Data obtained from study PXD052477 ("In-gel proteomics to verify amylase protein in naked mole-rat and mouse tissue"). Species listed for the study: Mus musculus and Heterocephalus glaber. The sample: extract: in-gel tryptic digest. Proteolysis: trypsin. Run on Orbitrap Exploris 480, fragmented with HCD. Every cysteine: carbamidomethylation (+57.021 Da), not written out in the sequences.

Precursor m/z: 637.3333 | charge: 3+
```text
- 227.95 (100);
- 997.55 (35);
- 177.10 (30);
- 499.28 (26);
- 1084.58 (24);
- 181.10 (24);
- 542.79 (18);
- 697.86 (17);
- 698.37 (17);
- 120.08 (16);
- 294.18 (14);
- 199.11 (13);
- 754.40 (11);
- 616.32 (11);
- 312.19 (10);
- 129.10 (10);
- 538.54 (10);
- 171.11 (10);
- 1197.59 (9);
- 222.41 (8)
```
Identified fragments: 997.55 -> y9, 177.10 -> a2, 499.28 -> y9++, 1084.58 -> y10, 181.10 -> int(PT-H2O), 542.79 -> y10++, 697.86 -> y12++, 120.08 -> F immonium, 294.18 -> y5++, 199.11 -> int(PT), 754.40 -> y13++, 616.32 -> y11++, 312.19 -> int(PTI), 129.10 -> y1-H2O, 171.11 -> int(PT-CO)
Best hit: GFPTIYFSPANQKQSPK
Probability correct: 90%
Elemental formula: C89H132N22O25
Mass error: +2.4 ppm
Cleavages seen: 6 of 16
Measured neutral mass: 1908.978 Da
Order not shown by the fragments: G1-T4, P9-Q12, K13-K17